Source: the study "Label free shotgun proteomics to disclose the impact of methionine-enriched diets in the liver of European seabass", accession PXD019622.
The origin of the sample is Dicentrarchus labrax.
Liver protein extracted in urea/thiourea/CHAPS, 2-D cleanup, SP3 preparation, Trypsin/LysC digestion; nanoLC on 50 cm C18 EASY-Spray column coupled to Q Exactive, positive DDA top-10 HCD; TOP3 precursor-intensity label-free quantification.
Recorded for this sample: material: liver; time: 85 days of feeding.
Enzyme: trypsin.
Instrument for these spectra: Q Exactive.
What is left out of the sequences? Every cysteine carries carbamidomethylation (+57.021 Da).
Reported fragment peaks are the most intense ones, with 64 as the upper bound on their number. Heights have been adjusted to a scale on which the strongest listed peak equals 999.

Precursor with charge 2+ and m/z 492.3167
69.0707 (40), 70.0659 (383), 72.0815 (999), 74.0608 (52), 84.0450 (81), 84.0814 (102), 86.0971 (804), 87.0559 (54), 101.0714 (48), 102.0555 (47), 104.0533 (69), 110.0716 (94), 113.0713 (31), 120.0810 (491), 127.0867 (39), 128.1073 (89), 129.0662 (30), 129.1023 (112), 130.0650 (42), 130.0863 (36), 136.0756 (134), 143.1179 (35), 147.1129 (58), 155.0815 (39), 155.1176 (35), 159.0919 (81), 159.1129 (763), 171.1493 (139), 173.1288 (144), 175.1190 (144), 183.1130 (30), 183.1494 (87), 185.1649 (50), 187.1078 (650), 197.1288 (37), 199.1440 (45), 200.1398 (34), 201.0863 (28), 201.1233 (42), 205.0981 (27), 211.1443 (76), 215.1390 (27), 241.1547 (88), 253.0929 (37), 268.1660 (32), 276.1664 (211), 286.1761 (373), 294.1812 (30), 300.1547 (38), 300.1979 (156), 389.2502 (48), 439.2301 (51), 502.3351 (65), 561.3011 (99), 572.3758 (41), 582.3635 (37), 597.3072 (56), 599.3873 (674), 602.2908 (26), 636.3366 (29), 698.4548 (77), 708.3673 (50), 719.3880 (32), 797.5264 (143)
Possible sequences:
1) SVVVPLLTR (0.99)
PTMs: none; Formula: C45H82N12O12; Error: +1.4 ppm; Explained intensity: 69%; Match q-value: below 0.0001; Protein: Epidermal growth factor receptor kinase substrate 8-like protein 1 (eps8a, A0A8P4G399); Measured neutral mass: 982.619 Da; Order not fixed by the main ion series: S1-V2
Labelled peaks: 72.0815 imm(V) | 86.0971 imm(L/I) | 159.1129 a2 | 599.3873 y5 | 187.1078 b2 | 70.0659 imm(P) | 286.1761 b3 | 276.1664 y2 | 300.1979 y5²⁺ | 175.1190 y1 | 797.5264 y7 | 171.1493 internal VV-CO | 183.1494 internal PL-CO | 698.4548 y6 | 211.1443 internal PL | 502.3351 y4 | 74.0608 imm(T) | 389.2502 y3 | 199.1440 internal VV | 197.1288 internal VP | 582.3635 y5-NH3 | 268.1660 b3-H2O | 215.1390 internal LT